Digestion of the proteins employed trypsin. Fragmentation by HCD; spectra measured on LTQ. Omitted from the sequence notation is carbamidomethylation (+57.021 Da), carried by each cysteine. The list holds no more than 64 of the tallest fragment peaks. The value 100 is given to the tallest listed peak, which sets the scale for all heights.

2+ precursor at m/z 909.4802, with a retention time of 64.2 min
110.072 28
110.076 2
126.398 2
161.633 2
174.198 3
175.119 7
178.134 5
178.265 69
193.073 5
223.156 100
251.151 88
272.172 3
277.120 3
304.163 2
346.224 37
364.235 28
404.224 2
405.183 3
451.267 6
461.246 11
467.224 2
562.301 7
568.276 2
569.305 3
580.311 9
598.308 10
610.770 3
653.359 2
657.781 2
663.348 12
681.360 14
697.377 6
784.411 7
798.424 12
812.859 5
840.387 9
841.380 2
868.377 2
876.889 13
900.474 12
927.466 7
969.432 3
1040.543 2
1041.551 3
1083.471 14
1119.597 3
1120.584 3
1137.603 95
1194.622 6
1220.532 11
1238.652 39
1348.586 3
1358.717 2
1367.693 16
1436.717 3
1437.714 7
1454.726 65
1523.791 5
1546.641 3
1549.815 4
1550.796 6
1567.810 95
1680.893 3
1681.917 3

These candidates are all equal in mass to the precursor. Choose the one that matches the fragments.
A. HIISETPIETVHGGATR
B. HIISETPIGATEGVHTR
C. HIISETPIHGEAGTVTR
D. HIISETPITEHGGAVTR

A

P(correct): 99%
Marked peaks: 175.119 -> y1+ +R; 404.224 -> y4+ +GAT; 461.246 -> y5+ +G; 598.308 -> y6+ +H; 697.377 -> y7+ +V; 798.424 -> y8+ +T; 927.466 -> y9+ +E; 1040.543 -> y10+ +I; 1137.603 -> y11+ +P; 569.305 -> y11++; 1238.652 -> y12+ +T; 1367.693 -> y13+ +E; 1454.726 -> y14+ +S; 1567.810 -> y15+ +I; 784.411 -> y15++; 1680.893 -> y16+ +I; 251.151 -> b2+ +HI; 364.235 -> b3+ +I; 451.267 -> b4+ +S; 580.311 -> b5+ +E; 681.360 -> b6+ +T; 1119.597 -> y11-H2O+; 1120.584 -> y11-NH3+; 1436.717 -> y14-H2O+; 1550.796 -> y15-NH3+; 346.224 -> b3-H2O+; 562.301 -> b5-H2O+; 663.348 -> b6-H2O+; 223.156 -> a2+; 653.359 -> a6+; 900.474 -> precursor-H2O++; 467.224 -> internal ETVH; 110.072 -> Imm-H; 1041.551 -> y10+ M+1